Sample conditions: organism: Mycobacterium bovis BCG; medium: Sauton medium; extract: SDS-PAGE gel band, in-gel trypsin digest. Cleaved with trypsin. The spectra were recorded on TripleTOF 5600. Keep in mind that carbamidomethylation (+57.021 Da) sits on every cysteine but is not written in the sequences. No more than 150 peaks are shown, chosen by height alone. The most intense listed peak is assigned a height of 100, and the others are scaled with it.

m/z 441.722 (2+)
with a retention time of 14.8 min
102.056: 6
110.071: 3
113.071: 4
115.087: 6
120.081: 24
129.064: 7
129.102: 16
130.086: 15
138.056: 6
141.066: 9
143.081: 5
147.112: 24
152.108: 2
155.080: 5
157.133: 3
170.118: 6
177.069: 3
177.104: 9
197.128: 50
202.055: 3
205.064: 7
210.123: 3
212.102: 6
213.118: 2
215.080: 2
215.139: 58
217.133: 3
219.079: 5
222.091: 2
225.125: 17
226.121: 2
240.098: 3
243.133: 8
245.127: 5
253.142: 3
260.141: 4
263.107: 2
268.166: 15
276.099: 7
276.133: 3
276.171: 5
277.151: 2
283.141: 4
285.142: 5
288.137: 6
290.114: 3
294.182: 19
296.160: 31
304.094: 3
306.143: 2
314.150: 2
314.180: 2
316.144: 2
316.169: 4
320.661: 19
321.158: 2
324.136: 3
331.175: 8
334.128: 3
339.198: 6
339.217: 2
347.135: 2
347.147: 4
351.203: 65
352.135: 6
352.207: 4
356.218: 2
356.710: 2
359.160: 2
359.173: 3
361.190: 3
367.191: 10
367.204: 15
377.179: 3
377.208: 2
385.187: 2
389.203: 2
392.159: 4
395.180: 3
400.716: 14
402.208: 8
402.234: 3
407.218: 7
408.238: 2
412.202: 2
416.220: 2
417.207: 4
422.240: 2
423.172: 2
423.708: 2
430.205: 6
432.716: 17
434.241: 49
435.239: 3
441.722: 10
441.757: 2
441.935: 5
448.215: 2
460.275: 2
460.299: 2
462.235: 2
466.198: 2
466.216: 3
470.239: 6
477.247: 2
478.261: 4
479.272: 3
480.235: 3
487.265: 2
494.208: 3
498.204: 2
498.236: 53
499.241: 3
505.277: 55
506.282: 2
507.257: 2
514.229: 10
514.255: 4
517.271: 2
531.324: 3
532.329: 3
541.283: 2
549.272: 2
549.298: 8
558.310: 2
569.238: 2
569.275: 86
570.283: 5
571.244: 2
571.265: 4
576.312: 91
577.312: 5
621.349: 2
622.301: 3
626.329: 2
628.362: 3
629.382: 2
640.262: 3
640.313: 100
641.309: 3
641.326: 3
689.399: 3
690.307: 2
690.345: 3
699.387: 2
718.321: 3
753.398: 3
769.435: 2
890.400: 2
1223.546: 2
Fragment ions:
- a1, 102.056
- internal-AA-CO, 115.087
- immonium F, 120.081
- y1-H2O, 129.102
- y1-NH3, 130.086
- internal-AA, 143.081
- y1, 147.112
- internal-M[+15.9949]G-CO, 177.069
- internal-M[+15.9949]G, 205.064
- a2, 215.139
- internal-AM[+15.9949], 219.079
- b2-H2O, 225.125
- b2, 243.133
- y5-CH4SO 2+, 253.142
- internal-AM[+15.9949]G, 276.099
- y2-H2O, 276.171
- y5 2+, 285.142
- y2, 294.182
- b3-H2O, 296.160
- y6 2+, 320.661
- y3, 351.203
- internal-M[+15.9949]GF, 352.135
- y3 iso1, 352.207
- internal-AM[+15.9949]GF, 423.172
- prec-H2O 2+, 432.716
- y4-CH4SO, 434.241
- prec 2+, 441.722
- y4, 498.236
- y4 iso1, 499.241
- y5-CH4SO, 505.277
- y5-CH4SO iso1, 506.282
- b5-H2O, 514.229
- y5, 569.275
- y5 iso1, 570.283
- y6-CH4SO, 576.312
- y6-CH4SO iso1, 577.312
- y6, 640.313
- y7-CH4SO, 689.399
- b7-H2O, 718.321
- y7, 753.398
Candidate peptides:
* ELAAM[+15.9949]GFK (99%)
Chemical formula: C39H63N9O12S
Intensity explained: 66%
Backbone bonds with an ion: 7 of 7
Neutral mass: 881.429 Da
Residues whose order the peaks leave open: none